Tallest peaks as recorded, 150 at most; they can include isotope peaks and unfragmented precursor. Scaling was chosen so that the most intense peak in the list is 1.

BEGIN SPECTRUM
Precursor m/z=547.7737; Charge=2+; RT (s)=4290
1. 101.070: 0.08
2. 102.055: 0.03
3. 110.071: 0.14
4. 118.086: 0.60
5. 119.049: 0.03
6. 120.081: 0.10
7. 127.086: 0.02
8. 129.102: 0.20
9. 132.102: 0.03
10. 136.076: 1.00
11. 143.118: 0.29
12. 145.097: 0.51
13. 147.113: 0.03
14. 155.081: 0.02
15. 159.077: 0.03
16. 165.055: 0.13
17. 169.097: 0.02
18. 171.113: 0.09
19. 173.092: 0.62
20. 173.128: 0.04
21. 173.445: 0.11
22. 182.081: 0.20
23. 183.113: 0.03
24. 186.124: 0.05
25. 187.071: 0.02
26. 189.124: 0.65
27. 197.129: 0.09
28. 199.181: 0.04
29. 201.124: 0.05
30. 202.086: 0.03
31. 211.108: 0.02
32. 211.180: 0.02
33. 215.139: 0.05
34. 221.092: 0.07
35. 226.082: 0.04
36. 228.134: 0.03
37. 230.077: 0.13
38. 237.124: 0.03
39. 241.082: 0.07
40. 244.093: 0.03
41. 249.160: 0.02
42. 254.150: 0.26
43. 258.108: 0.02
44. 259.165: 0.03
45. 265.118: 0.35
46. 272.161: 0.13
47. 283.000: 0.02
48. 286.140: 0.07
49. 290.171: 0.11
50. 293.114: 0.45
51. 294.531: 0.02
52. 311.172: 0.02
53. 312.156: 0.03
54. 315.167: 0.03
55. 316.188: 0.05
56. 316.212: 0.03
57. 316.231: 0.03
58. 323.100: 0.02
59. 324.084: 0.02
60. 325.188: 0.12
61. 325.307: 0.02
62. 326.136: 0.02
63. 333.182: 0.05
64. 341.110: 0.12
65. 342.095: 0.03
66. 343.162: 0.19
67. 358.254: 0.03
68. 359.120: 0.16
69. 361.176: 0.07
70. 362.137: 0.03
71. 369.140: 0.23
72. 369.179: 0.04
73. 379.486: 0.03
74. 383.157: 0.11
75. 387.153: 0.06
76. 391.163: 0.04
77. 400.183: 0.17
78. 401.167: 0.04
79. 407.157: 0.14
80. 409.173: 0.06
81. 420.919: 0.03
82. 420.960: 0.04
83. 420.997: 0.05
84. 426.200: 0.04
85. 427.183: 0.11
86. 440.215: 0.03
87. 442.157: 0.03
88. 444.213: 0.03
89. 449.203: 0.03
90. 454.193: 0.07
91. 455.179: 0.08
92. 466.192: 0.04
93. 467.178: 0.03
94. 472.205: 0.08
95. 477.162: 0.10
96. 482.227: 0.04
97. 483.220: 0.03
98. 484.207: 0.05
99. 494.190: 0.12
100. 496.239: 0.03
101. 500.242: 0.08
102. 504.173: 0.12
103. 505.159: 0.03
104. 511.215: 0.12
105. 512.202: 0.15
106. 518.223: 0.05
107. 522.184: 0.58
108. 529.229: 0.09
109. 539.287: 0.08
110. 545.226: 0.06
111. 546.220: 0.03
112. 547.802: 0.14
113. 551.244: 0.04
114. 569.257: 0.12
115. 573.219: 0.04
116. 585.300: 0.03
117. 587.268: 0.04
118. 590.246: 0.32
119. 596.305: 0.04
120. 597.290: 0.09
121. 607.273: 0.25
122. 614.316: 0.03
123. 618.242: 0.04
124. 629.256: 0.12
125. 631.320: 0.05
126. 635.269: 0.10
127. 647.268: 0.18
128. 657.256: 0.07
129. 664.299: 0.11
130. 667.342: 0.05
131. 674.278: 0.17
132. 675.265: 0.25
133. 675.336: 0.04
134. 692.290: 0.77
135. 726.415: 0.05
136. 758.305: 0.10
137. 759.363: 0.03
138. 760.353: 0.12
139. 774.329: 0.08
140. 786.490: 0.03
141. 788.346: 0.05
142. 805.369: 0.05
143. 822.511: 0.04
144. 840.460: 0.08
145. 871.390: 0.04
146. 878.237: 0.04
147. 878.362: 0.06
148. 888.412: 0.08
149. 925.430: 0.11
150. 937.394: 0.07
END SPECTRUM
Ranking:
- YENDLGITAV (very high)
Mods: none
Calculated monoisotopic mass: 1093.5292 Da
Precursor mass error: +3.4 ppm
Explained intensity: 45%
Bond coverage: 8 of 9
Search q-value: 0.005
From protein: Src substrate cortactin (CTTN, Q14247)
Location: 489-498
Neutral mass: 1093.533 Da
Residues the ladder does not order: Y1-E2
Identified fragments:
118.086 y1
189.124 y2
290.171 y3
293.114 b2
407.157 b3
522.184 b4
635.269 b5
692.290 b6
805.369 b7
171.113 y2-H2O
272.161 y3-H2O
504.173 b4-H2O
505.159 b4-NH3
618.242 b5-NH3
674.278 b6-H2O
675.265 b6-NH3
788.346 b7-NH3
888.412 b8-H2O
265.118 a2
494.190 a4
607.273 a5
664.299 a6
286.140 int DLG
341.110 int END-H2O
343.162 int NDL
359.120 int END
400.183 int NDLG
472.205 int ENDL
102.055 Imm-E
136.076 Imm-Y

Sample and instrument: Species sampled: Homo sapiens. The spectra come from peptides that were not subjected to protease digestion. Analysis was carried out on Orbitrap Fusion.